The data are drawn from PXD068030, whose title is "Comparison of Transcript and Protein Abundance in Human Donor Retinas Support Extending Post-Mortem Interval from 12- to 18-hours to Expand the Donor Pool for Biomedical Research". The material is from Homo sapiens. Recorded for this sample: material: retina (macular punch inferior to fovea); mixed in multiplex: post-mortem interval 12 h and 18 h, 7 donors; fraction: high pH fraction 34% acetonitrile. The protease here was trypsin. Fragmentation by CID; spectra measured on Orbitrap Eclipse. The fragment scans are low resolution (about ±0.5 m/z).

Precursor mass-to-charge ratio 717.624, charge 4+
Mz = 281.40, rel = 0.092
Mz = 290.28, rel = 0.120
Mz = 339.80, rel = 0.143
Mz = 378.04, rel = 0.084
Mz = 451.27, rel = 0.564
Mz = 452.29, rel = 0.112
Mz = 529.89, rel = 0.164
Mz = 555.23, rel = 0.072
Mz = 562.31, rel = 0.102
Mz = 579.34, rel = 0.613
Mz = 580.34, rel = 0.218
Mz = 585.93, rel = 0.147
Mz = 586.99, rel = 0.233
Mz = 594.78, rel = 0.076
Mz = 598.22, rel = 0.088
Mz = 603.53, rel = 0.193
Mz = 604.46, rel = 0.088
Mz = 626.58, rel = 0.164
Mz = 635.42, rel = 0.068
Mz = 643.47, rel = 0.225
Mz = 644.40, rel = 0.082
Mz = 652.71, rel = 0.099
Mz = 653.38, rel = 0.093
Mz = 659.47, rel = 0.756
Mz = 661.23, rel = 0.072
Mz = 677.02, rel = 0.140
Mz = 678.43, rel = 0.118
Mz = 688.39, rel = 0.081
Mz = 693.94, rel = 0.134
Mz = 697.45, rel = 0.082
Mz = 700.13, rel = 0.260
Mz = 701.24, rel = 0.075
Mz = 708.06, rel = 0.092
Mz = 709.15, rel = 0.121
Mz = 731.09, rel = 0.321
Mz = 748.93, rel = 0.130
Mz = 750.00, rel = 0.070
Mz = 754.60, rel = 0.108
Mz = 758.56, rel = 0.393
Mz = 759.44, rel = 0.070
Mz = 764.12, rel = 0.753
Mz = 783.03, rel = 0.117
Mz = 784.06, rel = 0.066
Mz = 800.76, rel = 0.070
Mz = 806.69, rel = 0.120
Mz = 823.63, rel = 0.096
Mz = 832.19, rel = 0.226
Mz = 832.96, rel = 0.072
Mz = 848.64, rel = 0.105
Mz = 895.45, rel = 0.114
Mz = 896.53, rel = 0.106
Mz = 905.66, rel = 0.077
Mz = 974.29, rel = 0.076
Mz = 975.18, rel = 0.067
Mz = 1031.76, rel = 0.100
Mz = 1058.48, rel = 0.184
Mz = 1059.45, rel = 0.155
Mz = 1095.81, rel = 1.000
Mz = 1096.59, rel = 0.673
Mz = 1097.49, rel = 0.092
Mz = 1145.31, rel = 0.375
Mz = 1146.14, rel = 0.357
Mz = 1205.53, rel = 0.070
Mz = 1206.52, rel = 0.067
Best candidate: [Acetyl]-M[Oxidation]IASHLLAYFFTELNHDQVQK[TMTpro] - 99%
Elemental formula: C125[13C]7H200N30[15N]2O37S
Share of listed intensity explained: 61%
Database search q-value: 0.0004
Protein's organism: Homo sapiens
Measured neutral mass: 2866.467 Da
Fragment annotation:
y1 +K[TMTpro]: 451.27
y2 +Q: 579.34
y2++: 290.28
y3 +V: 678.43
y3++: 339.80
y7++: 586.99
y8++ +L: 643.47
y9++ +E: 708.06
y10++ +T: 758.56
y11+++ +F: 555.23
b5: 598.22
b8 +LLA: 895.45
b10 +YF: 1205.53
b10++: 603.53
b11++ +F: 677.02
b14++ +TEL: 848.64
b16++ +NH: 974.29
b17++ +D: 1031.76
b18++ +Q: 1095.81
b18+++: 731.09
b19++ +V: 1145.31
b19+++: 764.12
y2-NH3: 562.31
y3-NH3: 661.23
b13-H2O++: 783.03
b9++ or y6++: 529.89
b20+++ or y4: 806.69
y11++ or y18+++: 832.19
y6 or b9: 1058.48
y1 isotope: 452.29
y2 isotope: 580.34
b10 isotope: 1206.52